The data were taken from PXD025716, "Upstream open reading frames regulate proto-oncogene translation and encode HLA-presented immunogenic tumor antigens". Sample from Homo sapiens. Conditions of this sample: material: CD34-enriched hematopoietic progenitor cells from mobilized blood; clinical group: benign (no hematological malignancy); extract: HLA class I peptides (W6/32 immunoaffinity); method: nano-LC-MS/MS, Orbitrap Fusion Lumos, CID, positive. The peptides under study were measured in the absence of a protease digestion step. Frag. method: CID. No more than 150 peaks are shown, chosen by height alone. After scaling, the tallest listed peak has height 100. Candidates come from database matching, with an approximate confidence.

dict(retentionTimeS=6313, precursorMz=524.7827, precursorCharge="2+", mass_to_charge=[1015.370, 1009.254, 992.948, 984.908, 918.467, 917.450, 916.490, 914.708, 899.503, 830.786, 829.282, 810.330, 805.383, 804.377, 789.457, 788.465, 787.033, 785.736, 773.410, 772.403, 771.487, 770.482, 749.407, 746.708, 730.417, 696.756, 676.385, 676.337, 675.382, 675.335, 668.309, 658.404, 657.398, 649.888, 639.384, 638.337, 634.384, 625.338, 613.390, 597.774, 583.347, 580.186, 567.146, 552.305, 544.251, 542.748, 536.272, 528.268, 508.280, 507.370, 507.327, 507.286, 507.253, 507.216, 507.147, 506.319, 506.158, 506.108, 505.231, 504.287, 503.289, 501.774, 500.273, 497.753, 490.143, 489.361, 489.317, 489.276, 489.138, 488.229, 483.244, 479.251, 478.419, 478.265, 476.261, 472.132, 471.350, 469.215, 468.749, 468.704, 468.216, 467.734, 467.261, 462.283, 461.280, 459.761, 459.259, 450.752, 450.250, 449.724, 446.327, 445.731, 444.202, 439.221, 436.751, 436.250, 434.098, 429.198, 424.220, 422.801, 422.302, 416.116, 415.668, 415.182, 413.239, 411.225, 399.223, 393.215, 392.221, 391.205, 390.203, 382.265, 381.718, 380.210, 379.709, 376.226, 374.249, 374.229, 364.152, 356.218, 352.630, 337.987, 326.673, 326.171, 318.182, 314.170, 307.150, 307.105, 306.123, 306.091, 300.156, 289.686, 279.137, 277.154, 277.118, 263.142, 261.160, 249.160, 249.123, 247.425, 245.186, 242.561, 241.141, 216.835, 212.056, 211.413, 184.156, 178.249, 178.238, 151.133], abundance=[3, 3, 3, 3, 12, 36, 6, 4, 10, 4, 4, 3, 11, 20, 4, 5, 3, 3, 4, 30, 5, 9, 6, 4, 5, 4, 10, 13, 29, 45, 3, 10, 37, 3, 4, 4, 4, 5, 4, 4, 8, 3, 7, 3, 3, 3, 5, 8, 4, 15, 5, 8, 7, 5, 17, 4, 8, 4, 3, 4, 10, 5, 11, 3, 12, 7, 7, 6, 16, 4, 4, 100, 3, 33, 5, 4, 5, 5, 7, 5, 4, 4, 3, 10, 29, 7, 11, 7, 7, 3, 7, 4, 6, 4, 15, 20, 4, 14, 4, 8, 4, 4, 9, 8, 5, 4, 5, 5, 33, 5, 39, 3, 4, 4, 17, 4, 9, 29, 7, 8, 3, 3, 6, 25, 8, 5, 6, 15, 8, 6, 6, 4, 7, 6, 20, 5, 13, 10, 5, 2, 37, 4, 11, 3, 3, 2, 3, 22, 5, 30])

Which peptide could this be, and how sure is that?
AEVDIFELL
Conf.: high

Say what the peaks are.
245.186: y2
300.156: b3
356.218: y3-H2O
374.229: y3
415.182: b4
500.273: a5
503.289: y4-H2O
504.287: y4-H2O M+1
528.268: b5
634.384: y5
675.335: b6
676.337: b6 M+1
749.407: y6
804.377: b7
805.383: b7 M+1

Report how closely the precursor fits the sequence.
Compared with the calculated m/z (524.7817), the error amounts to +1.9 ppm.

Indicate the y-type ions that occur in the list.
y2, y3, y5 and y6.

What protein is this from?
TBC1 domain family member 9B (TBC1D9B, Q66K14), residues 759 to 767.